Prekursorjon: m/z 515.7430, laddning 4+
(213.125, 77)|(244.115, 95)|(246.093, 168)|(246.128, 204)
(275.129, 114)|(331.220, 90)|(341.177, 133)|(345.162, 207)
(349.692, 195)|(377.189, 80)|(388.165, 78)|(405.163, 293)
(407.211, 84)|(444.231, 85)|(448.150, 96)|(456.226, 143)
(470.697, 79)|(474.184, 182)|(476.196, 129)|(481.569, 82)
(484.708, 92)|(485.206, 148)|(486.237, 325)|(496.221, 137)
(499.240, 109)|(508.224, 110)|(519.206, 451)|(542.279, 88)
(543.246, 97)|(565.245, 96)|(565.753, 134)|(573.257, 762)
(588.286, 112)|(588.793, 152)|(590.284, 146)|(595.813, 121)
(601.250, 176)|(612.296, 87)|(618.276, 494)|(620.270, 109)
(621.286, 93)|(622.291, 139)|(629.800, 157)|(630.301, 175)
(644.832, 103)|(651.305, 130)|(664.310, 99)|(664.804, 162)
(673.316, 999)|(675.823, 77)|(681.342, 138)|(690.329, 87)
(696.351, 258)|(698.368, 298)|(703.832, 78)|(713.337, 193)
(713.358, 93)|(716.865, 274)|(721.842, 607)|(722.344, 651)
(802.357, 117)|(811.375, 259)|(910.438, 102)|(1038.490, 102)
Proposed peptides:
1. C[+71.0371]VMNVPSLC[+71.0371]GTDHTERR (confidence 99%)
Error: +1.5 ppm; Share of listed intensity explained: 59%; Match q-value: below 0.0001; Taxon: Homo sapiens
What each peak is:
* 331.220 = y2 +RR
* 698.368 = y5 +HTE
* 349.692 = y5^2
* 486.237 = y8^2 +GTD
* 573.257 = y9^2 +C[+71.0371]
* 629.800 = y10^2 +L
* 673.316 = y11^2 +S
* 721.842 = y12^2 +P
* 481.569 = y12^3
* 405.163 = b3 +C[+71.0371]VM
* 519.206 = b4 +N
* 618.276 = b5 +V
* 802.357 = b7 +PS
* 681.342 = y5-NH3
* 341.177 = y5-NH3^2
* 621.286 = y10-NH3^2
* 664.310 = y11-H2O^2
* 664.804 = y11-NH3^2
* 713.337 = y12-NH3^2
* 601.250 = b5-NH3
* 246.128 = a2
* 448.150 = C[+71.0371]GTD internal
* 630.301 = y10^2 iso1
* 722.344 = y12^2 iso1

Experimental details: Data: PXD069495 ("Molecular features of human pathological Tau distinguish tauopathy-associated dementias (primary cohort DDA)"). Species sampled: Homo sapiens. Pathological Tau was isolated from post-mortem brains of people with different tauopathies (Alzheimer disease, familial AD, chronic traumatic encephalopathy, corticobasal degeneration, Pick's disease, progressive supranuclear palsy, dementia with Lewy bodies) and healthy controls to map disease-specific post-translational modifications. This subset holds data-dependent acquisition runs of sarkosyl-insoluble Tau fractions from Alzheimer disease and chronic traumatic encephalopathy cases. Conditions of this sample: material: cerebral cortex; clinical group: chronic traumatic encephalopathy; extract: sarkosyl-insoluble fraction. Cleaved with trypsin. Mass spectrometer: timsTOF Pro.